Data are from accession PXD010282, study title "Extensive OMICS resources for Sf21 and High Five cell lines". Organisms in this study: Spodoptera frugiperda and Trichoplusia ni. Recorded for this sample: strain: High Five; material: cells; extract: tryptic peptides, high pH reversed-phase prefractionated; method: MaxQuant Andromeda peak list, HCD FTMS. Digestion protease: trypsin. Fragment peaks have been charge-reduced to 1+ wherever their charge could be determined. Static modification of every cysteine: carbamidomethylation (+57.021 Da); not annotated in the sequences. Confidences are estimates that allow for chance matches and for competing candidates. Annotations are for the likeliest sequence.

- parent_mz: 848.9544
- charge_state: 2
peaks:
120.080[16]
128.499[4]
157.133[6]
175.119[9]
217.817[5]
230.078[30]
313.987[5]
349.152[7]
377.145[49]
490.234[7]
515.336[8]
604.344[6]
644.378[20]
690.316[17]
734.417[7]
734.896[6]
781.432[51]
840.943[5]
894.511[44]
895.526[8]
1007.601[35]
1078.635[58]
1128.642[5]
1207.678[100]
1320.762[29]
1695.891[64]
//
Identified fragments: 175.12 [y1+], 515.34 [y4+], 644.38 [y5+], 781.43 [y6+], 894.51 [y7+], 1007.60 [y8+], 1078.64 [y9+], 1207.68 [y10+], 604.34 [y10++], 1320.76 [y11+], 734.42 [y12++], 230.08 [b2+], 377.15 [b3+], 490.23 [b4+], 690.32 [b6+], 349.15 [a3+], 120.08 [F immonium]
Top hit: NDFIEAIIHEQIVR [very high, 99%]
Modifications: none
Precursor error: -0.1 ppm
Intensity explained: 82%
Bonds covered: 10 of 13
Protein: m7GpppN-mRNA hydrolase (LOC113493800, A0A7E5VH31)
Location: 168-181
Neutral mass: 1695.894 Da
Order not fixed by the main ion series: N1-D2, Q11-V13